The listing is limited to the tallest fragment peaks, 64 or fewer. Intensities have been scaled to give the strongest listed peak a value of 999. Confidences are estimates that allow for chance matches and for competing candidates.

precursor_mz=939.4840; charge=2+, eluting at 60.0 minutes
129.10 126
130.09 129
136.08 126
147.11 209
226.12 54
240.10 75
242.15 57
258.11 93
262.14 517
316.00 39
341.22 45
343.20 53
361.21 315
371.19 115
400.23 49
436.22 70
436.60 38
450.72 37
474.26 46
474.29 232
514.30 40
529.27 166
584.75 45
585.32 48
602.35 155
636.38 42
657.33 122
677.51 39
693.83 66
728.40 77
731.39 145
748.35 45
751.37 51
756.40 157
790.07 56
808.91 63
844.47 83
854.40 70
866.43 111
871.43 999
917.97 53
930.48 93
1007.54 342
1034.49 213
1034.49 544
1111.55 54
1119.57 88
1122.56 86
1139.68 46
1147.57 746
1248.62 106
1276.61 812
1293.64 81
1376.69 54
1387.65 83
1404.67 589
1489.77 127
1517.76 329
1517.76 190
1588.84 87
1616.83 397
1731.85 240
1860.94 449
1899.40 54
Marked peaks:
ion	m/z
y1-H2O	129.10
y1-NH3	130.09
Y immonium	136.08
y1	147.11
int. EQ-H2O	240.10
int. QL	242.15
int. EQ	258.11
y2	262.14
int. QLV	341.22
y3-H2O	343.20
y3	361.21
int. LEQ	371.19
b4	400.23
b8^2	436.22
y4	474.29
b5	529.27
y5-NH3	585.32
y5	602.35
b6	657.33
b12-H2O^2	693.83
a7	728.40
y6	731.39
b7	756.40
b14^2	808.91
y7	844.47
b8-NH3	854.40
b15^2	866.43
b8	871.43
parent-H2O^2	930.48
y8	1007.54
b9	1034.49
y9	1122.56
b10	1147.57
a11	1248.62
b11	1276.61
b12-NH3	1387.65
b12	1404.67
a13	1489.77
b13	1517.76
a14	1588.84
b14	1616.83
b15	1731.85
Hits:
  RTAAEQVDYLEQLVDK: high, 99%
Elemental formula: C81H132N22O29
Precursor mass error: +0.2 ppm
Intensity explained: 82%
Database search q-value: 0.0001
Measured neutral mass: 1876.953 Da

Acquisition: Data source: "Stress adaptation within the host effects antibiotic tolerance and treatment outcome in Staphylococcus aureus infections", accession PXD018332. The analysed material came from Staphylococcus aureus. Conditions of this sample: extract: insoluble protein fraction, trypsin digest. Enzyme: trypsin. MS used: Q Exactive.